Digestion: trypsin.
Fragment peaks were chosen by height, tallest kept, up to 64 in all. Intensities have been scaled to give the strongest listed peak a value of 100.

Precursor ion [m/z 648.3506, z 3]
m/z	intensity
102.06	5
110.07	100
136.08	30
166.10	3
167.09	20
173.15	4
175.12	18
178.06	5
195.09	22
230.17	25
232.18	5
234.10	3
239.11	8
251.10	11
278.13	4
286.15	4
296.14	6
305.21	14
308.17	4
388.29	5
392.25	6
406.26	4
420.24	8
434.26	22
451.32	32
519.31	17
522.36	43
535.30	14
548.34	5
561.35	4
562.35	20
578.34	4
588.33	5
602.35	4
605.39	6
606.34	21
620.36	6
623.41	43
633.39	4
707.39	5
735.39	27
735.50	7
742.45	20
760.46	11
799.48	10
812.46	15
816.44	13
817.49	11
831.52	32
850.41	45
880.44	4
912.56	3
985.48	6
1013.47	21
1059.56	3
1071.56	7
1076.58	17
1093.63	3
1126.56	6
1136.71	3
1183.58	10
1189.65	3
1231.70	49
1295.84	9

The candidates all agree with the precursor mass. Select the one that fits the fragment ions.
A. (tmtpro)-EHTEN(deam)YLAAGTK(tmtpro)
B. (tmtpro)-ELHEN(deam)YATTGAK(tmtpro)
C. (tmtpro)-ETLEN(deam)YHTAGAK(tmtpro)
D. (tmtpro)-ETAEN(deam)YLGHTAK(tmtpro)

D, (tmtpro)-ETAEN(deam)YLGHTAK(tmtpro). Number of matched b and y ions: 2 for A, 3 for B, 4 for C and 14 for D.

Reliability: 99%
Peak assignments:
451.32: y1
522.36: y2
623.41: y3
760.46: y4
817.49: y5
1093.63: y7
434.26: b1
535.30: b2
606.34: b3
735.39: b4
850.41: b5
1013.47: b6
1126.56: b7
1183.58: b8
605.39: y3-H2O
742.45: y4-H2O
799.48: y5-H2O
912.56: y6-H2O
588.33: b3-H2O
406.26: a1
578.34: a3
707.39: a4
985.48: a6
167.09: int. GH-CO
195.09: int. GH
239.11: int. HT
278.13: int. GHT-H2O
296.14: int. GHT
308.17: int. LGH
102.06: imm E
110.07: imm H
136.08: imm Y
305.21: cleaved tag